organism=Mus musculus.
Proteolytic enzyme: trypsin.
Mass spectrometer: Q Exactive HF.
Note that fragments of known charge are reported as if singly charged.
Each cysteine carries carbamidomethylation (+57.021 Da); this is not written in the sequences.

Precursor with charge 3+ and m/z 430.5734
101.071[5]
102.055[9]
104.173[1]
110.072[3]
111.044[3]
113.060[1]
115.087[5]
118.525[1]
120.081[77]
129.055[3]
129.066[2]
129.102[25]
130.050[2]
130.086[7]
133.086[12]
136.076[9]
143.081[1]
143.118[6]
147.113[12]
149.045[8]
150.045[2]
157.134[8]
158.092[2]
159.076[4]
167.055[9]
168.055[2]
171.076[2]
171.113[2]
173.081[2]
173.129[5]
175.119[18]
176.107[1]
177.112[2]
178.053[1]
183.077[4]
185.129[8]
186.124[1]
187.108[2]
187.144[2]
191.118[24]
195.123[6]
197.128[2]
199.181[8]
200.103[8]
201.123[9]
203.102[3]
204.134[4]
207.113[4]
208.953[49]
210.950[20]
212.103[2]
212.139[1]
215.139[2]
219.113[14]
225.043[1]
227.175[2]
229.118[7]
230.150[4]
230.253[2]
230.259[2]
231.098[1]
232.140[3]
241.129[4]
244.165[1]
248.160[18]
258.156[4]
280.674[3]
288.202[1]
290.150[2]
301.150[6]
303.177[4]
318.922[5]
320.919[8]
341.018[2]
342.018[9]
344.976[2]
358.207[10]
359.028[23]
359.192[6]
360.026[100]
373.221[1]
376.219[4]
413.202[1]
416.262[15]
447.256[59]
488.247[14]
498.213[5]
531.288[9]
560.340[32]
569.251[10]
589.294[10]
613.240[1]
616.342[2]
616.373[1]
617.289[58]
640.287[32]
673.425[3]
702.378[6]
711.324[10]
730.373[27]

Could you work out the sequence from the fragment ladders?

Since the precursor at m/z 430.5734 has charge 3+, its neutral mass is 1288.698 Da.

In the y series, reading runs from the C-terminus and begins at water plus a proton (19.018):
y1 147.113: +128.095 = K
y2 248.160: +101.047 = T
y3 376.219: +128.059 = Q
y4 447.256: +71.037 = A
y5 560.340: +113.084 = L/I
y6 673.425: +113.085 = L/I
From the final y ion to the full peptide (MH+): 616.28 = a gap, left open

Reading from the N-terminal end, the b series starts at a proton (1.007):
b2 258.156: +257.149 = maybe E + K, or R + T; order not shown
b4 488.247: +230.091 = maybe E + T, or M + V; order not shown
b5 617.289: +129.042 = E
b6 730.373: +113.084 = L/I

So far the sequence reads [gap 257.149][gap 230.091]ELLAQTK, with masses in place of the unread parts. I and L are not distinguished.

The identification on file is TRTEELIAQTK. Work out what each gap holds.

- TR: calculated 257.149, observed 257.149
- TE: calculated 230.090, observed 230.091
Whole peptide: calculated 1288.699 Da, measured 1288.698.

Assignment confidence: secure, 99%
Ion assignments:
101.071 immonium Q
102.055 immonium E
129.102 y(1)-18
130.086 y(1)-17
147.113 y(1)
230.150 y(2)-18
241.129 b(2)-17
248.160 y(2)
258.156 b(2)
280.674 y(5)^2
301.150 int. AQT
358.207 y(3)-18
359.192 y(3)-17
376.219 y(3)
447.256 y(4)
488.247 b(4)
560.340 y(5)
589.294 a(5)
617.289 b(5)
673.425 y(6)
702.378 a(6)
730.373 b(6)